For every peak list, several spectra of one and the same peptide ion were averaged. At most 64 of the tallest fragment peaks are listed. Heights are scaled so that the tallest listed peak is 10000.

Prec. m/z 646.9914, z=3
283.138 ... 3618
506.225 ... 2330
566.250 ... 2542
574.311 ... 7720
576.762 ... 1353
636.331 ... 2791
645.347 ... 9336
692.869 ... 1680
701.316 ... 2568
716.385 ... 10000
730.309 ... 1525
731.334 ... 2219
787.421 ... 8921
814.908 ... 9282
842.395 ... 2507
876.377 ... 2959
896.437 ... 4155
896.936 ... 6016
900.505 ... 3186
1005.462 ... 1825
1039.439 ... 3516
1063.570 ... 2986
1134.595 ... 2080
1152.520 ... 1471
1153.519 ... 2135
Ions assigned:
y6: 574.311
y7: 645.347
y8: 716.385
y9: 787.421
y10: 900.505
y11: 1063.570
y12: 1134.595
y13++: 636.331
y14++: 692.869
y16++: 814.908
y17++: 896.437
b7: 876.377
b8: 1039.439
b9: 1152.520
b9++: 576.762
a2: 283.138
y17++ 13C: 896.936
Ranked matches:
  FYDELHAYLAAAGVDGVK | 99%
Monoisotopic mass: 1937.9523 Da
Matched intensity: 82%
Bond coverage: 11 of 17
Order not fixed by the main ion series: D3-E4, G13-K18

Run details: The sample was taken from Zea mays. Peptide fragmentation: CID.